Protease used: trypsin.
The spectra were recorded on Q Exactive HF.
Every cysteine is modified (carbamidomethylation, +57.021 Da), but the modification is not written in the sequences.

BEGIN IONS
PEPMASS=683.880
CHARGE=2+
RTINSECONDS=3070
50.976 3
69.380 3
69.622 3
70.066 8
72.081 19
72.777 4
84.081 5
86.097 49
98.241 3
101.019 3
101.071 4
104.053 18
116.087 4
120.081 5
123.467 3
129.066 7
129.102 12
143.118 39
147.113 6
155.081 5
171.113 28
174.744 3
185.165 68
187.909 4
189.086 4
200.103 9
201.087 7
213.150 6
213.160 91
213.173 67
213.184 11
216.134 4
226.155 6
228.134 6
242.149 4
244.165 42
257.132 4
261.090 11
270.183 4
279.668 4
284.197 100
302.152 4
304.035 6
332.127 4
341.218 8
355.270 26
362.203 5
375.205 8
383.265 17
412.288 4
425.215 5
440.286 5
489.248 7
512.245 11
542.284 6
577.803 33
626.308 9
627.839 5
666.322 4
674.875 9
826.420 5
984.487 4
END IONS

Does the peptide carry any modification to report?
Negative.

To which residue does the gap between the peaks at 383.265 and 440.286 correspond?
The peaks are 57.021 apart, matching glycine (G) with residue mass 57.021.

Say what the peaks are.
147.113 y1 +K, 244.165 y2 +P, 375.205 y3 +M, 489.248 y4 +N, 626.308 y5 +H, 826.420 y7 +SL, 984.487 y9 +GT, 542.284 y10^2 +V, 577.803 y11^2 +A, 213.160 b2 +LV, 284.197 b3 +A, 383.265 b4 +V, 440.286 b5 +G, 129.102 y1-H2O, 226.155 y2-H2O, 185.165 a2, 355.270 a4, 412.288 a5, 674.875 precursor-H2O^2, 143.118 int. VA-CO, 171.113 int. VA, 189.086 int. TS, 228.134 int. AVG, 270.183 int. VAV, 70.066 imm P, 72.081 imm V, 84.081 imm K-NH3, 86.097 imm L/I, 104.053 imm M

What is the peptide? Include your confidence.
LVAVGTSLHNMPK
Assignment confidence: 0.99
Runners-up: -

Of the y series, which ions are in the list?
y1, y2, y3, y4, y5, y7, y9, y10 and y11.